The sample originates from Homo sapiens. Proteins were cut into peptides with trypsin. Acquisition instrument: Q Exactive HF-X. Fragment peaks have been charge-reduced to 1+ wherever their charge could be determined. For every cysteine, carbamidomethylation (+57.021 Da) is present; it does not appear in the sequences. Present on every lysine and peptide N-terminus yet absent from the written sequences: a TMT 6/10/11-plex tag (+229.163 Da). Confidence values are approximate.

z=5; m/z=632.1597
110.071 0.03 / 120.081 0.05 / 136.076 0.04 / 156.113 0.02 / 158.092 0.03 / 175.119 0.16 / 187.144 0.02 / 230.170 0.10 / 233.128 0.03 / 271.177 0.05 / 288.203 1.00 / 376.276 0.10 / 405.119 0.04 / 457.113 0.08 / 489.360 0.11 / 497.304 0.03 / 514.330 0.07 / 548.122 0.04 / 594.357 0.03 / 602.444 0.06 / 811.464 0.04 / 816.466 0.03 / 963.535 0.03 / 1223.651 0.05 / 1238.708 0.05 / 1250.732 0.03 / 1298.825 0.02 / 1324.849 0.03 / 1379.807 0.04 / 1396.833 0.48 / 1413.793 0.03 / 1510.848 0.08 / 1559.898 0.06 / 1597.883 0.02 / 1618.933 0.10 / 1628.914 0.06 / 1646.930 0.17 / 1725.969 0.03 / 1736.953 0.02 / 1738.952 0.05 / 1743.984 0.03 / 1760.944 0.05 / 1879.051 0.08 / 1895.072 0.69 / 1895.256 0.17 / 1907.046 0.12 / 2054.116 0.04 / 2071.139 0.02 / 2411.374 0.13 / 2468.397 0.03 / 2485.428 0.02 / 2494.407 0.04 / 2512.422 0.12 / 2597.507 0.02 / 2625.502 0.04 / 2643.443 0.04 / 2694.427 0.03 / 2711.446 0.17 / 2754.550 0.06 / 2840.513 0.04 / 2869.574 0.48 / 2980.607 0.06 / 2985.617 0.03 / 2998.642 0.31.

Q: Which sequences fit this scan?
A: QRPAEIKDYSPYFKTIEDLR [0.99]

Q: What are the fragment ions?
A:
  175.119 y_1
  288.203 y_2
  1250.732 y_8
  1413.793 y_9
  1510.848 y_10
  1597.883 y_11
  1760.944 y_12
  2643.443 y_18
  514.330 b_2
  811.464 b_5
  1396.833 b_8
  1559.898 b_9
  1646.930 b_10
  1743.984 b_11
  1907.046 b_12
  2054.116 b_13
  2411.374 b_14
  2512.422 b_15
  2625.502 b_16
  2754.550 b_17
  2869.574 b_18
  158.092 y_1-NH3
  271.177 y_2-NH3
  497.304 b_2-NH3
  594.357 b_3-NH3
  1379.807 b_8-NH3
  1628.914 b_10-H2O
  1725.969 b_11-H2O
  2494.407 b_15-H2O
  1618.933 a_10
  1879.051 a_12
  2597.507 a_16
  120.081 Imm-F
  136.076 Imm-Y
  230.170 tag ion

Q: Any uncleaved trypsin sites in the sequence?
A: Total missed: 2 (after K7 and K14).

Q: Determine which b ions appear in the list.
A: b2, b5, b8, b9, b10, b11, b12, b13, b14, b15, b16, b17 and b18.

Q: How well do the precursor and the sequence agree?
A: Theoretical m/z 632.1590; mass error +1.1 ppm.